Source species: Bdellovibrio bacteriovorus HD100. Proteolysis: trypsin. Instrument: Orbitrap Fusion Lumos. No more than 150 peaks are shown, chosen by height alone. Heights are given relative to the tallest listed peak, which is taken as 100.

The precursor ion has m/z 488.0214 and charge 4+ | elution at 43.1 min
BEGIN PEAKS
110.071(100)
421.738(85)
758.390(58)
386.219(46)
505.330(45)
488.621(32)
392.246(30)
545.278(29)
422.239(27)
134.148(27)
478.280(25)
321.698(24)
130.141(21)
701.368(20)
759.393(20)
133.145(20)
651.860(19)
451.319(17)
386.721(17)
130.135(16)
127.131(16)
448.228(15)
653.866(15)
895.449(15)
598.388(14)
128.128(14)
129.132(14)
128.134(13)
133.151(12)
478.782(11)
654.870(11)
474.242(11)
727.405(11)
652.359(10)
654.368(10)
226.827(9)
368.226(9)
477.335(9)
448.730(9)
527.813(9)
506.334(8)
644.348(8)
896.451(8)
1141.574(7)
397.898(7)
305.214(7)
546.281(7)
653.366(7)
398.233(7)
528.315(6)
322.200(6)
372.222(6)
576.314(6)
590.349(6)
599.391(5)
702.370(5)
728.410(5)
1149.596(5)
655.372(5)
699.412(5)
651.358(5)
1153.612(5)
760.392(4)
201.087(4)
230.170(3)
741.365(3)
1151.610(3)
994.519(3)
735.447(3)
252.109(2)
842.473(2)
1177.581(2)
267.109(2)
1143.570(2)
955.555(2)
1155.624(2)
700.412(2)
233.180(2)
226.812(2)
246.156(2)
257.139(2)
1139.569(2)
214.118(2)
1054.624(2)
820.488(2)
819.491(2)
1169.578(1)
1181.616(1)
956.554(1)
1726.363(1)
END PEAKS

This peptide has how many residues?
16 amino acid residues.

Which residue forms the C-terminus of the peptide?
Arginine, symbol R.

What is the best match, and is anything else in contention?
(tmtpro)-SLHEALVHGGVANNAR
Est. probability: 99%
Runners-up: none close

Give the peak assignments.
imm H	110.071
tag reporter	127.131
tag reporter	128.128
tag reporter	128.134
tag reporter	129.132
tag reporter	130.135
tag reporter	130.141
tag reporter	133.145
tag reporter	133.151
tag reporter	134.148
int. EA	201.087
int. GGV	214.118
y2	246.156
int. HGG	252.109
int. HE	267.109
intact tag	305.214
b3 2+	321.698
b3 2+ isotope	322.200
b4 2+	386.219
b4 2+ isotope	386.721
b1	392.246
b8 3+	397.898
b8 3+ isotope	398.233
b5 2+	421.738
b5 2+ isotope	422.239
y9 2+	448.228
y9 2+ isotope	448.730
y4	474.242
a2	477.335
b6 2+	478.280
b6 2+ isotope	478.782
b2	505.330
b2 isotope	506.334
b7 2+	527.813
b7 2+ isotope	528.315
y5	545.278
y5 isotope	546.281
y6	644.348
y7	701.368
y7 isotope	702.370
y8-NH3	741.365
y8	758.390
y8 isotope	759.393
y8 2nd isotope	760.392
b5	842.473
y9	895.449
y9 isotope	896.451
b6	955.555
b6 isotope	956.554
y10	994.519
b7	1054.624

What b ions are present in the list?
b1, b2, b3, b4, b5, b6, b7 and b8.

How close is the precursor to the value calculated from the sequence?
The calculated m/z is 488.0214, so the error is +0.1 ppm.